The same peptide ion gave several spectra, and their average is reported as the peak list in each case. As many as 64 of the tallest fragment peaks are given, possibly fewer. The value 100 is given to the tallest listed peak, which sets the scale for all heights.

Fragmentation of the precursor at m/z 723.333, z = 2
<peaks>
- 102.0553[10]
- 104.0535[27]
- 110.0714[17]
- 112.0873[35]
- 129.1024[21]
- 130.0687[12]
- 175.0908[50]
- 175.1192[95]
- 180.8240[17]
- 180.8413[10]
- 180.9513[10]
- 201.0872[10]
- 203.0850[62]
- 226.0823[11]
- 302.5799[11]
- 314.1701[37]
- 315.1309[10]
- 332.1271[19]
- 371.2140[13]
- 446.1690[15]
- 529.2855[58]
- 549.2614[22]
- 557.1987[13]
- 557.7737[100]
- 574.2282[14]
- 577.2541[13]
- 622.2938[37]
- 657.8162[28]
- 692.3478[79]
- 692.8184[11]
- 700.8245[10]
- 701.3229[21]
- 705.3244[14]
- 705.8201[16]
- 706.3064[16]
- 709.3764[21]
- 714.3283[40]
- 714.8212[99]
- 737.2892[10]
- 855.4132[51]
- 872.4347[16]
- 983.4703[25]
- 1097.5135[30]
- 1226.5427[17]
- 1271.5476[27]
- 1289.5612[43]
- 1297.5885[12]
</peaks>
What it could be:
#1 MAENQYYGTGRR (confidence 99%)
Mods: none | Theoretical neutral mass: 1444.6517 Da | Matched intensity: 78% | Protein match: Small ribosomal subunit protein uS9 (rpsI, P0A7X3) | Position in protein: 1-12 | Species: Escherichia coli
Peak annotations: y1+ (175.1192) | y6+ (709.3764) | y7+ (872.4347) | y9++ (557.7737) | y10++ (622.2938) | y11++ (657.8162) | b2+ (203.0850) | b3+ (332.1271) | b4+ (446.1690) | b5+ (574.2282) | b6+ (737.2892) | b11+ (1271.5476) | y3-NH3+ (371.2140) | y5-NH3+ (529.2855) | y6-NH3+ (692.3478) | y7-NH3+ (855.4132) | y8-NH3+ (983.4703) | y9-NH3+ (1097.5135) | y9-NH3++ (549.2614) | y10-NH3+ (1226.5427) | y11-NH3+ (1297.5885) | b5-NH3+ (557.1987) | a2+ (175.0908) | p-H2O++ (714.3283) | p-NH3++ (714.8212) | int AE (201.0872) | int AEN (315.1309) | E immonium (102.0553) | M immonium (104.0535) | R-NH3 immonium (112.0873)

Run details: organism=Escherichia coli. Fragmentation mode: HCD.